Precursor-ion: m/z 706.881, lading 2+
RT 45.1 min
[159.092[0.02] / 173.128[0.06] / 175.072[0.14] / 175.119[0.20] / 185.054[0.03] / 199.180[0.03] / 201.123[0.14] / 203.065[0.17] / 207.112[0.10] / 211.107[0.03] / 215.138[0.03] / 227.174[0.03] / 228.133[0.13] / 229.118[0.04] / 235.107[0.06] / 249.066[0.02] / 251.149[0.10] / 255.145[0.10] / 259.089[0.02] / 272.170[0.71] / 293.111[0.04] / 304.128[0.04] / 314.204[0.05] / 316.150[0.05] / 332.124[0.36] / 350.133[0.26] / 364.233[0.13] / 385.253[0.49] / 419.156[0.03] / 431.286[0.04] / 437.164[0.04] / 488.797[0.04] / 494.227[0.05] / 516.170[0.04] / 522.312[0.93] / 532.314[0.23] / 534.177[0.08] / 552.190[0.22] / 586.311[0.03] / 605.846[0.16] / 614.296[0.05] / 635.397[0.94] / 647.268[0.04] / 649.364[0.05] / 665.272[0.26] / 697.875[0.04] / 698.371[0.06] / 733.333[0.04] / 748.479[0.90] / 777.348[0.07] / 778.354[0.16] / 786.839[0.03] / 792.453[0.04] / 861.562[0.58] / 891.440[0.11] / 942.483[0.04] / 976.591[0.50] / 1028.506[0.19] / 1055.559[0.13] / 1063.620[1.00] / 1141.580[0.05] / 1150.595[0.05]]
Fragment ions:
175.119	y1 +R
272.170	y2 +P
385.253	y3 +L
522.312	y4 +H
635.397	y5 +L
748.479	y6 +L
861.562	y7 +L
431.286	y7++
976.591	y8 +D
488.797	y8++
1063.620	y9 +S
532.314	y9++
605.846	y10++ +F
649.364	y11++ +S
203.065	b2 +DS
350.133	b3 +F
437.164	b4 +S
552.190	b5 +D
665.272	b6 +L
778.354	b7 +L
891.440	b8 +L
1028.506	b9 +H
1141.580	b10 +L
255.145	y2-NH3
185.054	b2-H2O
332.124	b3-H2O
419.156	b4-H2O
534.177	b5-H2O
647.268	b6-H2O
175.072	a2
697.875	p-H2O++
698.371	p-NH3++
199.180	LL-CO internal
201.123	DL-CO internal
207.112	SF-CO internal
227.174	LL internal
229.118	DL internal
235.107	SF internal
251.149	LH internal
316.150	SDL internal
364.233	LLH internal
Match: DSFSDLLLHLPR [99%]
Modifications: none
Chemical formula: C64H101N17O19
Share of listed intensity explained: 91%
Bonds covered: 11 of 11
Order not shown by the fragments: none

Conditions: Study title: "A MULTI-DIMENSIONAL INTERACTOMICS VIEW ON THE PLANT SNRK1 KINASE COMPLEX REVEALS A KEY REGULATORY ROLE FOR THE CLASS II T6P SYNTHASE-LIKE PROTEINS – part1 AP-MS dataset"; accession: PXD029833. Species: Arabidopsis thaliana. Enzyme: trypsin.